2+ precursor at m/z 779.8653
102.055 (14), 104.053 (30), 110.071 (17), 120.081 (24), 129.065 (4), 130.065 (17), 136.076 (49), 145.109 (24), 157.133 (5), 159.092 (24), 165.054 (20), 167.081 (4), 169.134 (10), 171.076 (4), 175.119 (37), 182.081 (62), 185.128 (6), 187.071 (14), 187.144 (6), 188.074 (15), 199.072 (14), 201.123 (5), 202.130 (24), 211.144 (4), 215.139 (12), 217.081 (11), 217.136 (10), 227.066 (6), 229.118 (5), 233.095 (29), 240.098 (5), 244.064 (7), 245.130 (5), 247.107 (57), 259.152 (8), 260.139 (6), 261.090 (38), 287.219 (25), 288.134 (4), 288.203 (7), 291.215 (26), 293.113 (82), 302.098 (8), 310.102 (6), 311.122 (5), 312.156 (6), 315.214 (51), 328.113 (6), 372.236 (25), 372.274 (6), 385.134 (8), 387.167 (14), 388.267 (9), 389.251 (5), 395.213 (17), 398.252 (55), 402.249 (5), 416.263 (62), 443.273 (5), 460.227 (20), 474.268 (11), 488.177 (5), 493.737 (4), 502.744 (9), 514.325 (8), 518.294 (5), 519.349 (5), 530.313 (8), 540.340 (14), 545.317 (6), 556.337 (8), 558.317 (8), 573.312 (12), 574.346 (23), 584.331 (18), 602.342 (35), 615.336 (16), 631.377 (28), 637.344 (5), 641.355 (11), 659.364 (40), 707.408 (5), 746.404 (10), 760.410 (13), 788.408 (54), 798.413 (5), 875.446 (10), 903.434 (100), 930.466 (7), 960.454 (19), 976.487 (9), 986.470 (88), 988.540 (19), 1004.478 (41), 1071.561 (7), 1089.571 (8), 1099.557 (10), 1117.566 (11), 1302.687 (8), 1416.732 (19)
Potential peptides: {"(itraq4)-GITWGEDTLMEY": "firm, 99%"}
PTMs: an iTRAQ 4-plex tag on the N-terminus
Formula: C67[13C]3H103N14[15N]O23S
Intensity explained: 63%
Backbone bonds with an ion: 11 of 11
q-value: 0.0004
From protein: Cytochrome c, somatic (Cycs, P62897)
Location: 57-68
Measured neutral mass: 1557.716 Da
Specificity: one end was not made by the enzyme
Residues whose order the peaks leave open: none
Assigned peaks:
102.055	Imm-E
104.053	Imm-M
136.076	Imm-Y
145.109	cleaved tag
159.092	Imm-W
182.081	y1
187.071	int. GE
187.144	int. IT-CO
199.072	int. DT-H2O
202.130	b1
215.139	int. IT
217.081	int. DT
217.136	int. LM-CO
233.095	int. ME-CO
245.130	int. LM
260.139	int. TW-CO
261.090	int. ME
287.219	a2
288.134	int. TW
293.113	y2-H2O
302.098	int. GED
311.122	y2
315.214	b2
388.267	a3
398.252	b3-H2O
416.263	b3
488.177	int. WGED
574.346	a4
584.331	b4-H2O
602.342	b4
641.355	b5-H2O
659.364	b5
760.410	a6
788.408	b6
903.434	b7
976.487	a8
986.470	b8-H2O
1004.478	b8
1089.571	a9
1099.557	b9-H2O
1117.566	b9

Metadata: The sample was sourced from Mus musculus. Sample conditions: material: sperm; itraq mix: Cmtm4 knockout and wild type. The proteins were cleaved with trypsin. The measurements were made on Q Exactive.